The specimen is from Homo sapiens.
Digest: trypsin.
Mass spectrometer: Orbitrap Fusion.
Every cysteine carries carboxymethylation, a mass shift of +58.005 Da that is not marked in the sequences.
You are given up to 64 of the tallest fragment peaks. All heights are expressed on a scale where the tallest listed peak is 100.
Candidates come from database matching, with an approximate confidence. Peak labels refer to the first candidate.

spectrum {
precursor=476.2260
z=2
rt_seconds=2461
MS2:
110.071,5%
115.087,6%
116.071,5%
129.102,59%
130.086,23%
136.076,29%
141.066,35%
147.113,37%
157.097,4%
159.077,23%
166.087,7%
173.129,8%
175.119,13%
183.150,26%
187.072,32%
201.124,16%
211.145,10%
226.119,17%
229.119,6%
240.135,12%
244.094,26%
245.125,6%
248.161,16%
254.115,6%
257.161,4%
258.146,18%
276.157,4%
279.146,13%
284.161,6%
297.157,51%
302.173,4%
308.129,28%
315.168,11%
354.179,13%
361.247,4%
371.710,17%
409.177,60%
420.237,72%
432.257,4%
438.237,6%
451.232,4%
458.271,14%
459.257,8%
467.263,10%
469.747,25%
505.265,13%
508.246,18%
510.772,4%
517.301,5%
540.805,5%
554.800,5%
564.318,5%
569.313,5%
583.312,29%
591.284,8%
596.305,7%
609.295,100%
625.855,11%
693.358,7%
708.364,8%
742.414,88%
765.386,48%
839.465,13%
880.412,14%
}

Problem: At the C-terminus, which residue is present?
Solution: Lysine, symbol K.

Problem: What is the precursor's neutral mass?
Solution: 950.437 Da, found by subtracting 1.00728 from the m/z and multiplying the difference by 2.

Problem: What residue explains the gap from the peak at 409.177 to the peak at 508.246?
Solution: Measured gap 99.069 versus residue mass 99.068: a match to valine (V).

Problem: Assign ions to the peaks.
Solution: y1 147.113, y2 308.129, y3 409.177, y4 508.246, y5 609.295, y6 708.364, y7 765.386, y8 880.412, b2 187.072, b3 244.094, y1-H2O 129.102, y1-NH3 130.086, y5-H2O 591.284, a2 159.077, GVT-H2O internal 240.135, GVT internal 258.146, TVT-H2O internal 284.161, TVT internal 302.173

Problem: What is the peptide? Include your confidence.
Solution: ADGVTVTCK
Estimated probability: 0.99
Probably co-isolated: LPPQQIEK, charge 2, m/z 476.78; its peaks: b2 211.145, y2 276.157, y4 517.301, b5 564.318, y6 742.414, y7 839.465